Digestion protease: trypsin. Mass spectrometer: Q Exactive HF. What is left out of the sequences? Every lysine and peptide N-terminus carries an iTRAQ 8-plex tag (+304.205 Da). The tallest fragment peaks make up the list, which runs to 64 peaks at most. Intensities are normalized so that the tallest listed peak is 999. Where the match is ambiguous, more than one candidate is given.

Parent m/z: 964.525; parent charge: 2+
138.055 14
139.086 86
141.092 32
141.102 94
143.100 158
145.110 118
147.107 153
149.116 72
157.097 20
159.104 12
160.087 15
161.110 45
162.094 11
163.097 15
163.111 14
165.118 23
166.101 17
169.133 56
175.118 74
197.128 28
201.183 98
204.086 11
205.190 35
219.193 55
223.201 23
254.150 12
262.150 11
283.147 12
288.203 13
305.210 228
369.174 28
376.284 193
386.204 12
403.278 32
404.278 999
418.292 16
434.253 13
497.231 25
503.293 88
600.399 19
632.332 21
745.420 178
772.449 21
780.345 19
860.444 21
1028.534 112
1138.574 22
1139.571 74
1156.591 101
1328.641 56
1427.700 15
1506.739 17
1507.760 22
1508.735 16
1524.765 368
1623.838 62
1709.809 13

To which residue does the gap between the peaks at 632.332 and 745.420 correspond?
The difference is 113.088, which corresponds to leucine or isoleucine (L/I), residue mass 113.084.

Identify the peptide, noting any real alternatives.
VPVGDQPADIESQIR, probability 0.99

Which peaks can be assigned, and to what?
404.278 = b1, 1524.765 = y14, 305.210 = cleaved tag, 376.284 = a1, 745.420 = y6, 1028.534 = y9, 1156.591 = y10, 503.293 = y4, 1139.571 = y10-NH3, 175.118 = y1, 169.133 = internal PV-CO, 1328.641 = y12, 197.128 = internal PV, 369.174 = internal PVGD, 497.231 = internal PVGDQ, 1138.574 = y10-H2O, 772.449 = b5, 860.444 = y7, 632.332 = y5, 157.097 = internal VG, 600.399 = b3, 1506.739 = y14-H2O, 1427.700 = y13, 288.203 = y2, 254.150 = internal PVG